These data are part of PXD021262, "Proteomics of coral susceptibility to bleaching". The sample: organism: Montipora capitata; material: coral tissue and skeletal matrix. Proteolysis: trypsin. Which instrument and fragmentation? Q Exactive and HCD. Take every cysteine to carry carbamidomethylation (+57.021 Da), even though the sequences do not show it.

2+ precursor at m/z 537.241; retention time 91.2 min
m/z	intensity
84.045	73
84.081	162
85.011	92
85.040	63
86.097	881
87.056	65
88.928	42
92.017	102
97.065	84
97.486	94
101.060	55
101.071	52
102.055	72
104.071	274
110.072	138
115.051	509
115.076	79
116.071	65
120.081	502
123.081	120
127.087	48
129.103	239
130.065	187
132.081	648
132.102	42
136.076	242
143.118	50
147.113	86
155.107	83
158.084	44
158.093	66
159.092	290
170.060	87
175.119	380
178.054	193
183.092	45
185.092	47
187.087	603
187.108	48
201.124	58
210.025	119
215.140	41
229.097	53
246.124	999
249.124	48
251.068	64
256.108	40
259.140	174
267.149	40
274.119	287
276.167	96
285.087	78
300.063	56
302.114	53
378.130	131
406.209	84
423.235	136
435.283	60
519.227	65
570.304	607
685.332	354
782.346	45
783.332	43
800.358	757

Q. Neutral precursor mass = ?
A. The expression (m/z − 1.00728) × 2 evaluates to 1072.467 Da.

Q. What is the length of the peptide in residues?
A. Number of residues: 8.

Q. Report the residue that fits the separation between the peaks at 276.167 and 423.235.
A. Observed 147.068, residue mass 147.068, matched to phenylalanine (F).

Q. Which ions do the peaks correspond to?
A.
- 175.119: y1 +R
- 276.167: y2 +T
- 423.235: y3 +F
- 570.304: y4 +F
- 685.332: y5 +D
- 800.358: y6 +D
- 274.119: b2 +SW
- 158.093: y1-NH3
- 259.140: y2-NH3
- 406.209: y3-NH3
- 782.346: y6-H2O
- 783.332: y6-NH3
- 256.108: b2-H2O
- 246.124: a2
- 249.124: int FT
- 302.114: int WD
- 378.130: int DDF
- 120.081: imm F
- 159.092: imm W

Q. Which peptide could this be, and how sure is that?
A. SWDDFFTR (prob. 0.99)

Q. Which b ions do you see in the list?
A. b2.